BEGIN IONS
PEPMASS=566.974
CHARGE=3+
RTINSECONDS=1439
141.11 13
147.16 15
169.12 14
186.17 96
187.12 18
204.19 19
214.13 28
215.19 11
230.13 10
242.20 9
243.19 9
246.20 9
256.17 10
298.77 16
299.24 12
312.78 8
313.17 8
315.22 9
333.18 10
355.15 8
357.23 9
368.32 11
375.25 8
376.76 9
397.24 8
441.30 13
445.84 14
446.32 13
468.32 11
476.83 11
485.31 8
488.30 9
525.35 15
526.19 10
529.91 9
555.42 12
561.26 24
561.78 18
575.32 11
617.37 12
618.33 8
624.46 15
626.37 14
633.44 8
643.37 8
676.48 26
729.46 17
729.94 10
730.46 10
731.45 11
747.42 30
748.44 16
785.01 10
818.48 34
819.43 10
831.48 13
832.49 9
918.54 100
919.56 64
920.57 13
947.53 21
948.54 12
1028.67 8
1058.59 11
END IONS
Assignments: {"y1": 147.16, "y2": 204.19, "y3": 333.18, "y4": 446.32, "y5": 575.32, "y6": 676.48, "y7": 747.42, "y8": 818.48, "y9": 947.53, "y12(2+)": 643.37, "b4(2+)": 256.17, "b5": 624.46, "b5(2+)": 312.78, "b6(2+)": 376.76, "b7(2+)": 441.30, "b8(2+)": 476.83, "y2-H2O": 186.17, "y3-H2O": 315.22, "y7-H2O": 729.46, "y10-NH3": 1058.59, "b3-NH3": 397.24, "prec-H2O(3+)": 561.26, "y8 isotope": 819.43, "y9 isotope": 948.54}
Top hit: RKEPLQEAATELEGK
Certainty: 99%
Alternatives: -
Modifications: none | Explained intensity: 42% | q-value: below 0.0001 | Neutral mass: 1697.900 Da | Order not fixed by the main ion series: R1-E3

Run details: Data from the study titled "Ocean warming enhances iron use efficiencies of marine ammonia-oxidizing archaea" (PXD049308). The sample under study is from Nitrosopumilus maritimus SCM1. Recorded for this sample: strain: SCM1; material: whole cells; medium: trace metal clean medium with 1 mM ammonia. Digestion: trypsin. Data acquired on Orbitrap Fusion. Fragment m/z values are accurate only to about 0.5.